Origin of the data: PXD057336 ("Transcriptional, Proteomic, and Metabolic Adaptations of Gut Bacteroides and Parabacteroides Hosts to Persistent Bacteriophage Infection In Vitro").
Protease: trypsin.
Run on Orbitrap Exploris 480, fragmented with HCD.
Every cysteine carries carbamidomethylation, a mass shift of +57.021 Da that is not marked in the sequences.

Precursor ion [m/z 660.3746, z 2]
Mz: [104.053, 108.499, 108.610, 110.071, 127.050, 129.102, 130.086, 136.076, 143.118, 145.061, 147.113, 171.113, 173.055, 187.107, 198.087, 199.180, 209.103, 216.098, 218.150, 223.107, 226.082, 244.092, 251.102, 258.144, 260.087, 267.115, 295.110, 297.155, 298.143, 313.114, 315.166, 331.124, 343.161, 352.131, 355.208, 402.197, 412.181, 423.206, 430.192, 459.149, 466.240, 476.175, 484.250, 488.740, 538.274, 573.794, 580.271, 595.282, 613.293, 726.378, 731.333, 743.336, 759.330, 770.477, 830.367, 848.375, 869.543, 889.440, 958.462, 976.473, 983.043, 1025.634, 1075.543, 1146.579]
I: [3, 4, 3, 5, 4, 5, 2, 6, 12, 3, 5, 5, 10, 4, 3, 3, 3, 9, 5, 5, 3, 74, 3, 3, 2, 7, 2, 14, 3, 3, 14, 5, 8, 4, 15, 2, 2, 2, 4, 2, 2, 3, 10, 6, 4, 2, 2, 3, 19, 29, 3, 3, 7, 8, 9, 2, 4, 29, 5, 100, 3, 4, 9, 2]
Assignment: MYGVVPVLVTNK
Posterior probability: 0.90
Other possibilities: nothing close
Error: +2.1 ppm
Matched intensity: 9%
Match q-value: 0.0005
Precursor neutral mass: 1318.735 Da
Fragment ions: 104.053 imm. M, 129.102 y1-H2O, 130.086 y1-NH3, 136.076 imm. Y, 147.113 y1, 267.115 a2, 295.110 b2, 352.131 b3, 770.477 y7, 869.543 y8, 1025.634 y10